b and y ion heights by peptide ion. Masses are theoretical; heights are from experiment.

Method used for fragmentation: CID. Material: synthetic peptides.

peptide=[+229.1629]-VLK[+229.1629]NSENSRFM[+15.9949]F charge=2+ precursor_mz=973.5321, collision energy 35
743.94(100) = b9++
817.37(100) = y6
890.99(100) = b11++
1129.70(100) = b6

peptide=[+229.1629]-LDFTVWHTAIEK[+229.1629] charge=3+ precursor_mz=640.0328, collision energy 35
615.33(100) = b8++
689.44(77) = y4
790.49(76) = y5
618.40(71) = y3
505.32(67) = y2
991.55(58) = b6
564.81(56) = b7++
606.85(53) = y8++
805.47(51) = b5
707.39(48) = b10++
650.85(33) = b9++
376.28(27) = y1
458.28(20) = b2
464.28(15) = y6++
771.91(15) = b11++
706.40(10) = b4
730.91(10) = y10++
557.32(9) = y7++
927.55(7) = y6
788.42(4) = y11++
605.35(3) = b3
309.70(2) = y3++
343.25(2) = b1
1128.60(2) = b7
395.75(1) = y5++

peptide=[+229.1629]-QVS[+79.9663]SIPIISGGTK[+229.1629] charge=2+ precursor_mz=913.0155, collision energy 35
1001.62(100) = y8
824.41(40) = b5
791.48(23) = y6
376.28(20) = y1
678.40(20) = y5
1201.74(20) = y10
358.23(10) = b1
457.30(10) = b2
591.37(10) = y4
1114.70(7) = y9
1147.63(7) = b8
904.57(6) = y7
1034.55(5) = b7
1449.76(5) = b12
1368.73(4) = y11
477.32(3) = y2
534.34(3) = y3
711.33(3) = b4
1467.80(3) = y12
601.37(2) = y10++
684.87(2) = y11++
734.40(2) = y12++
1291.69(2) = b10
501.31(1) = y8++
624.30(1) = b3
1234.66(1) = b9
1348.71(1) = b11

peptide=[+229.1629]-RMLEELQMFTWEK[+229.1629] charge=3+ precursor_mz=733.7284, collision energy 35
704.37(100) = b9++
691.40(94) = y3
565.32(82) = b7++
792.45(79) = y4
630.40(73) = b3
754.89(71) = b10++
505.32(69) = y2
376.28(41) = y1
912.45(41) = b12++
939.51(41) = y5
444.74(25) = b5++
1070.55(19) = y6
1129.62(18) = b7
501.29(16) = b6++
847.93(16) = b11++
1001.57(12) = b6
1260.66(11) = b8
380.22(10) = b4++
888.48(10) = b5
759.44(6) = b4
1311.70(6) = y8
1407.73(6) = b9
315.70(3) = b3++
346.20(3) = y3++
386.27(3) = b1
599.81(3) = y7++
1198.61(3) = y7
1508.78(3) = b10
470.26(2) = y5++
656.35(2) = y8++
720.87(2) = y9++
259.16(1) = b2++
396.73(1) = y4++
517.31(1) = b2

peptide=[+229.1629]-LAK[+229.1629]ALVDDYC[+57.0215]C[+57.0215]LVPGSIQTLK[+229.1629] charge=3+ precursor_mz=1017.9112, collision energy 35
1072.66(100) = y8
990.54(98) = b13++
941.00(65) = b12++
536.83(20) = y8++
884.46(16) = b11++
642.91(13) = y10++
585.39(8) = b7++
1171.72(7) = y9
1980.07(7) = b13
804.45(6) = b10++
590.41(5) = y3
718.47(5) = y4
376.28(4) = y1
527.87(4) = b6++
975.60(4) = y7
1054.74(4) = b6
1284.79(4) = b8
489.36(3) = y2
586.37(3) = y9++
831.55(3) = y5
918.58(3) = y6
1447.86(3) = b9
724.43(2) = b9++
941.98(2) = y14++
1067.58(2) = b15++
1111.09(2) = b16++
1231.66(2) = b18++
1338.73(2) = b20++
1767.92(2) = b11
1882.96(2) = y14
955.67(1) = b5
999.50(1) = y15++
1039.06(1) = b14++
1169.77(1) = b7
1282.19(1) = b19++
1444.84(1) = y11
1881.00(1) = b12

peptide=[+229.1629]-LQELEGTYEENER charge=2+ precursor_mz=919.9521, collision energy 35
997.42(100) = y8
842.48(98) = b5
600.36(73) = b3
1239.55(56) = y10
713.44(46) = b4
1292.66(42) = b9
1126.46(40) = y9
547.25(36) = y4
1496.65(30) = y12
899.50(27) = b6
1000.55(27) = b7
343.25(26) = b1
471.31(26) = b2
1368.59(25) = y11
1421.70(25) = b10
1664.79(25) = b12
418.20(23) = y3
839.35(17) = y6
1163.61(15) = b8
676.29(12) = y5
940.40(10) = y7
1535.74(7) = b11
304.16(2) = y2
470.70(1) = y7++
563.74(1) = y9++

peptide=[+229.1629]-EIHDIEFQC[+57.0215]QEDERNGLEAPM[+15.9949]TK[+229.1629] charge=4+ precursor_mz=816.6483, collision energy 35
1272.09(100) = b19++
848.39(81) = b19+++
721.41(69) = y4
361.21(58) = y4++
744.01(50) = b16+++
824.71(41) = b18+++
1236.57(34) = b18++
781.70(16) = b17+++
396.73(14) = y5++
887.40(14) = b12++
477.32(13) = y2
1011.97(13) = y15++
1172.05(13) = b17++
621.32(10) = b8++
1115.51(10) = b16++
362.70(9) = b4++
621.64(9) = y14+++
701.34(9) = b9++
792.45(9) = y5
829.89(9) = b11++
483.76(8) = b6++
557.29(8) = b7++
745.90(8) = y11++
1029.97(8) = b14++
376.28(7) = y1
624.36(7) = y3
724.38(7) = b4
725.00(7) = b15+++
765.37(7) = b10++
921.49(7) = y6
931.96(7) = y14++
766.69(6) = y17+++
867.93(6) = y13++
963.44(6) = b22+++
681.37(5) = y10++
837.47(5) = b5
966.51(5) = b6
1086.99(5) = b15++
1149.54(5) = y17++
929.76(4) = b21+++
951.92(4) = b13++
1214.06(4) = y18++
419.24(3) = b5++
609.36(3) = b3
803.41(3) = y12++
1113.58(3) = b7
359.21(2) = b1
472.30(2) = b2
686.98(2) = b14+++
880.74(2) = b20+++
885.75(2) = y20+++
1076.00(2) = y16++
1205.64(2) = y9
1241.64(2) = b8
312.68(1) = y3++
461.25(1) = y6++
546.30(1) = y8++
603.32(1) = y9++
674.99(1) = y15+++
969.13(1) = y22+++

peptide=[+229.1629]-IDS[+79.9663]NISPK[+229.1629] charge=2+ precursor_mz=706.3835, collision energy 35
473.33(100) = y2
458.28(67) = b2
560.36(48) = y3
787.49(42) = y5
852.41(32) = b5
954.49(32) = y6
376.28(24) = y1
673.44(19) = y4
343.25(12) = b1
939.44(9) = b6
1069.51(4) = y7
1036.49(3) = b7
625.28(2) = b3
739.32(2) = b4

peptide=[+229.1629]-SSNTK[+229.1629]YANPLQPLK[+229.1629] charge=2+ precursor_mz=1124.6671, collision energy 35
586.41(100) = y3
1324.73(77) = b8
1662.92(69) = b11
924.61(53) = y6
1210.68(26) = b7
376.28(24) = y1
831.96(24) = b11++
1534.86(23) = b10
662.87(21) = b8++
976.58(19) = b5
1038.65(19) = y7
1139.65(17) = b6
711.39(14) = b9++
1272.75(10) = y9
714.47(9) = y4
767.94(9) = b10++
966.57(8) = y13++
1873.06(8) = b13
1109.69(7) = y8
937.03(6) = b13++
489.36(5) = y2
827.56(5) = y5
1421.78(5) = b9
866.03(4) = y11++
605.85(3) = b7++
923.05(3) = y12++
518.28(2) = b3
619.32(2) = b4
815.51(2) = y10++
880.49(2) = b12++
1630.01(2) = y10
1731.06(2) = y11
1845.10(2) = y12

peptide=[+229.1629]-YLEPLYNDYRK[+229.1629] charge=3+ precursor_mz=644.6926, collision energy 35
348.22(100) = y3++
1237.63(28) = b8
635.36(23) = b3
770.42(17) = y10++
376.28(13) = y1
845.50(11) = b5
393.23(6) = b1
649.36(6) = y8++
506.32(5) = b2
695.44(4) = y3
713.88(3) = y9++
1008.56(3) = b6
405.74(2) = y4++
544.29(2) = y6++
600.83(2) = y7++
732.41(2) = b4
778.90(2) = b10++
1297.71(2) = y8
462.76(1) = y5++
924.51(1) = y5
1087.57(1) = y6
1122.60(1) = b7

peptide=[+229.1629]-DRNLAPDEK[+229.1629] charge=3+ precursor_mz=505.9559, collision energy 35
400.23(100) = b5++
717.40(99) = y4
376.28(64) = y1
359.20(59) = y4++
570.80(31) = b8++
799.46(31) = b5
364.72(28) = b4++
620.35(27) = y3
308.17(25) = b3++
448.76(24) = b6++
345.20(19) = b1
586.34(18) = y8++
251.15(15) = b2++
788.44(11) = y5
728.43(8) = b4
901.52(5) = y6
188.64(4) = y1++
394.72(4) = y5++
1011.54(4) = b7
1015.56(4) = y7
501.30(3) = b2
615.34(3) = b3